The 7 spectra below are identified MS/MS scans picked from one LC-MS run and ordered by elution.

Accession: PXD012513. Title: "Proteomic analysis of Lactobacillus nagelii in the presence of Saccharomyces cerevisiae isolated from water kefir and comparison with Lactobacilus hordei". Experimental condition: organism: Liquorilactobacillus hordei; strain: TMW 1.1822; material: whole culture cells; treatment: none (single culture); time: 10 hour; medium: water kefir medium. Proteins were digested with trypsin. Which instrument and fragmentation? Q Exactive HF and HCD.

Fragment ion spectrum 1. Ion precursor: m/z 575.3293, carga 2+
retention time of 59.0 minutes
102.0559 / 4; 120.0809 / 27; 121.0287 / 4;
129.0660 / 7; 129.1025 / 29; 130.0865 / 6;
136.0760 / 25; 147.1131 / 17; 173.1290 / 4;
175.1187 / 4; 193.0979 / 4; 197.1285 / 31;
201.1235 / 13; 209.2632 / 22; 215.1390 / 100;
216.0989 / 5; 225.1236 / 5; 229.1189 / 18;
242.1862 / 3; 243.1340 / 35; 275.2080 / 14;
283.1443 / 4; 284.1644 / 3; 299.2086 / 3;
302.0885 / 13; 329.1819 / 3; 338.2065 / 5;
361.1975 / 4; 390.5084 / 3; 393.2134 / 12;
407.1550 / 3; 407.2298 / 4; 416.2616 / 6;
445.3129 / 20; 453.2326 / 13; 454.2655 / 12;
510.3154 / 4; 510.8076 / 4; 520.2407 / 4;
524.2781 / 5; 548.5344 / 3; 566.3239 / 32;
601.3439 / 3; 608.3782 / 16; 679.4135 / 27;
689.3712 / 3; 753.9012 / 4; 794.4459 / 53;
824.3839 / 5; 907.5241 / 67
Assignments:
- y1, 147.1131
- y2, 275.2080
- y4, 445.3129
- y5, 608.3782
- y6, 679.4135
- y7, 794.4459
- y8, 907.5241
- y8^2, 454.2655
- y9^2, 510.8076
- b2, 243.1340
- y1-H2O, 129.1025
- y1-NH3, 130.0865
- b2-H2O, 225.1236
- b3-H2O, 338.2065
- b4-H2O, 453.2326
- a1, 102.0559
- a2, 215.1390
- precursor-H2O^2, 566.3239
- int LD-CO, 201.1235
- int LD, 229.1189
- int LK, 242.1862
- int GLK, 299.2086
- int DAYG, 407.1550
- immonium Y, 136.0760
Peptide call: EILDAYGLKK
Match probability: 0.99

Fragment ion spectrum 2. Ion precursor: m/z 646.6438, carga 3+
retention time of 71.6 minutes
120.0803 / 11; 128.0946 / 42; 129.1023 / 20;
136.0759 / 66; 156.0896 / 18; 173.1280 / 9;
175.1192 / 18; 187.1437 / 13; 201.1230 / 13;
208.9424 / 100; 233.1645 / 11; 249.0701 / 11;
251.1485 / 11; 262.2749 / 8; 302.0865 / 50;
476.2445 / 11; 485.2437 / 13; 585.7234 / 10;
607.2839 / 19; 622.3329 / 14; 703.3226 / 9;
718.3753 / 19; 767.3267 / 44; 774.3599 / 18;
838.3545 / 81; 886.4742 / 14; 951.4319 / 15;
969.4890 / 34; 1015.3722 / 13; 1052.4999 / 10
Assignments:
- y1, 175.1192
- y5, 607.2839
- y6, 767.3267
- y7, 838.3545
- y8, 951.4319
- y9, 1052.4999
- b2, 251.1485
- b6, 622.3329
- y6-CH4SO, 703.3226
- y7-CH4SO, 774.3599
- b9-H2O, 969.4890
- b9-H2O^2, 485.2437
- immonium Y, 136.0759
Peptide call: LHIGNSYTTIAC[+57.0215]DVM[+15.9949]AR
Match probability: 0.99

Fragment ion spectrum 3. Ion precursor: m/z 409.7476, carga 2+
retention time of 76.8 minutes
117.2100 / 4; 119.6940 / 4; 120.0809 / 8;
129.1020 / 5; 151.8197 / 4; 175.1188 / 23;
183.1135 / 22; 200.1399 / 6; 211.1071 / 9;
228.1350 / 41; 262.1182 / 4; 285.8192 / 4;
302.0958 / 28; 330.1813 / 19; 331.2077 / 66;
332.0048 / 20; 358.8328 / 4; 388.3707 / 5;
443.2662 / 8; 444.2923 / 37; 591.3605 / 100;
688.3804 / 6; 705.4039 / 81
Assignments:
- y1, 175.1188
- y3, 331.2077
- y4, 444.2923
- y5, 591.3605
- y6, 705.4039
- b2, 228.1350
- y6-NH3, 688.3804
- b2-NH3, 211.1071
- a2, 200.1399
- int NF, 262.1182
- immonium F, 120.0809
Peptide call: INFLGVR
Match probability: 0.99

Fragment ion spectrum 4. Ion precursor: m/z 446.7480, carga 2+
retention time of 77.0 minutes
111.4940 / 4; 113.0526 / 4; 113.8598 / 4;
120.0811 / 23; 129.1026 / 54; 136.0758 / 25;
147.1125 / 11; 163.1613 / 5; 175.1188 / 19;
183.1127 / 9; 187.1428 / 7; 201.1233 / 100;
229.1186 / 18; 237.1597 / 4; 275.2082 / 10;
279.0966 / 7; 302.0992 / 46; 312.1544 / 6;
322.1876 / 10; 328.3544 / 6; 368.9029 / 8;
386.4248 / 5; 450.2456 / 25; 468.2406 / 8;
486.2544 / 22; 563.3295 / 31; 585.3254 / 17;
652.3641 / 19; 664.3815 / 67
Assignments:
- y1, 175.1188
- y2, 322.1876
- y3, 450.2456
- y4, 563.3295
- y5, 664.3815
- b2, 229.1186
- b3-H2O, 312.1544
- a2, 201.1233
- immonium F, 120.0811
Peptide call: DLTLQFR
Match probability: 0.99

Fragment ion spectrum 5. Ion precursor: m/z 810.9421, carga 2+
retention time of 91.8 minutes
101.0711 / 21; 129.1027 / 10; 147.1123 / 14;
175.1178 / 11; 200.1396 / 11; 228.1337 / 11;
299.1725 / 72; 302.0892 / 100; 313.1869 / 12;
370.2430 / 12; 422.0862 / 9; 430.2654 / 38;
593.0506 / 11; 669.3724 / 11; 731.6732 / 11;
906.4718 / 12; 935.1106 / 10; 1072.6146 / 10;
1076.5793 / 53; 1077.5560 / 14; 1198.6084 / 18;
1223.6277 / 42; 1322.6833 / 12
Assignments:
- y1, 147.1123
- y4, 430.2654
- y8, 906.4718
- y10, 1076.5793
- y11, 1223.6277
- b3, 299.1725
- y1-H2O, 129.1027
- int QV-CO, 200.1396
- int QV, 228.1337
- immonium Q, 101.0711
Peptide call: LGQVFGIQNFSPSVK
Match probability: 0.90

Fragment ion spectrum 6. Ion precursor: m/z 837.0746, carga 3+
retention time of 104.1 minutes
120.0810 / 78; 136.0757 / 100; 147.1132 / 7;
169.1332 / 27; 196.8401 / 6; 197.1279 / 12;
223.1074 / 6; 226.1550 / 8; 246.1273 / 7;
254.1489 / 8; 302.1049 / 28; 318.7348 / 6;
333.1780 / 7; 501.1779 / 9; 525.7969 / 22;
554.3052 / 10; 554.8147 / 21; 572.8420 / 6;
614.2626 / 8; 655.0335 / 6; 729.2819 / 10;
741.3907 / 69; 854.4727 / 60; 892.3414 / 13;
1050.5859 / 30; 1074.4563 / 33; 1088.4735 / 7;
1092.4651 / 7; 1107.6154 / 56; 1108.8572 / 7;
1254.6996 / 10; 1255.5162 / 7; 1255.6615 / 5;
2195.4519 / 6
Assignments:
- y1, 147.1132
- y3, 333.1780
- y7, 741.3907
- y8, 854.4727
- y10, 1050.5859
- y10^2, 525.7969
- y11, 1107.6154
- y11^2, 554.3052
- y12, 1254.6996
- b7, 892.3414
- b9, 1092.4651
- b10, 1255.5162
- b9-H2O, 1074.4563
- int PV-CO, 169.1332
- int PV, 197.1279
- int GPV, 254.1489
- int PDC[+57.0215]Q, 501.1779
- int PDC[+57.0215]QI, 614.2626
- int PDC[+57.0215]QID, 729.2819
- immonium F, 120.0810
- immonium Y, 136.0757
Peptide call: YPDC[+57.0215]QIDLSYFGPVIGTHLGEK
Match probability: 0.90

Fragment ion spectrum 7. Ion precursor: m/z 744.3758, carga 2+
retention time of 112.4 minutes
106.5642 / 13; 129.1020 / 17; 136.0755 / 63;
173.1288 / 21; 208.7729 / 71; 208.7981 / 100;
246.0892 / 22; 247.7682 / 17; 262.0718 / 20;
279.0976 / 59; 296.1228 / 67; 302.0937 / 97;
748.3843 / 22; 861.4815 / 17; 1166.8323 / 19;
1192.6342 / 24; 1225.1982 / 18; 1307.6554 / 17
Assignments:
- y2, 296.1228
- b6, 748.3843
- b7, 861.4815
- b10, 1192.6342
- y2-NH3, 279.0976
- immonium Y, 136.0755
Peptide call: IKDYDILSLMNY
Match probability: 0.90